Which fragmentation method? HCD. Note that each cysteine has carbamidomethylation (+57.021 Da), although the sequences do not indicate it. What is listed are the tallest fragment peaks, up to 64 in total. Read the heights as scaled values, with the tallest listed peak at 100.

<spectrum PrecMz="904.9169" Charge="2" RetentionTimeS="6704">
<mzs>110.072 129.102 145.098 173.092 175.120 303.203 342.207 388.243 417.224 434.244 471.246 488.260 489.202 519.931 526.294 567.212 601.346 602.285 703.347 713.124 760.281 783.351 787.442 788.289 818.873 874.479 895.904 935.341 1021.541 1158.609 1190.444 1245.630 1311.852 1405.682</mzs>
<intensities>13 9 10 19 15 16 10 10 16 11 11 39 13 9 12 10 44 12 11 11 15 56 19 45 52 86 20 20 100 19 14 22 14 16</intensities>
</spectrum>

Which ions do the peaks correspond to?
175.12 -> y1+ +R; 417.22 -> y3+ +QN; 488.26 -> y4+ +A; 601.35 -> y5+ +L; 787.44 -> y7+ +SV; 874.48 -> y8+ +S; 1021.54 -> y9+ +F; 1158.61 -> y10+ +H; 1245.63 -> y11+ +S; 1405.68 -> y12+ +C; 703.35 -> y12++; 783.35 -> y13++ +C; 818.87 -> y14++ +A; 173.09 -> b2+ +TA; 788.29 -> b7+; 935.34 -> b8+ +F; 145.10 -> a2+; 895.90 -> parent-H2O++; 110.07 -> imm H

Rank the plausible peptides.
{"TAACCSHFSSVLAQNR": 0.99}

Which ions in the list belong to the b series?
b2, b7 and b8.